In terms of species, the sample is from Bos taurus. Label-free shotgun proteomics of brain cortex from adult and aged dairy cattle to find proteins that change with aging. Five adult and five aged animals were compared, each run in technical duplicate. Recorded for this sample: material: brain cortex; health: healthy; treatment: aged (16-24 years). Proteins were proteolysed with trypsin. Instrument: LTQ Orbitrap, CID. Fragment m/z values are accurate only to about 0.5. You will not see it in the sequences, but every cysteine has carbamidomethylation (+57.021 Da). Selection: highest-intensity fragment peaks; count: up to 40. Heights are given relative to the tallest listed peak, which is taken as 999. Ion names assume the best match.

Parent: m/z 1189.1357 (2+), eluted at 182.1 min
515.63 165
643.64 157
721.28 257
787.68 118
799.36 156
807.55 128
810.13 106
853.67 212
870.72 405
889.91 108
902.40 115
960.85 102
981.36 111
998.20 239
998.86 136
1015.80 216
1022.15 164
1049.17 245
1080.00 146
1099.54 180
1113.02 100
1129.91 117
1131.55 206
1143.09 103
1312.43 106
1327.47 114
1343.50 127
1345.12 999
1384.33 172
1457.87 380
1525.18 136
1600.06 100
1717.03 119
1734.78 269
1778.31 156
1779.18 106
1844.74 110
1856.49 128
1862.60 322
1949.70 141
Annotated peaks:
ion	m/z
y4	515.63
y5 +Q	643.64
y7 +NL	870.72
y8 +Q	998.86
y9 +M	1129.91
y12 +GSA	1345.12
y13 +L	1457.87
b8	807.55
y7-NH3	853.67
b10-H2O	1015.80
b17-H2O	1717.03
Call: ATYSVLGDILGSAMQNLQNLLR
ID confidence: fairly confident, 90%
Lower-ranked matches: n/a
Elemental formula: C103H173N29O33S
Calculated mass: 2376.2471 Da
Error: +4.1 ppm
Intensity explained: 41%
Protein: Pregnancy zone protein (LOC506828, F1MJK3)
Location: 961-982
Observed mass: 2376.257 Da
Stretches of unproven order: A1-D8, G11-A13, N16-L17, N19-R22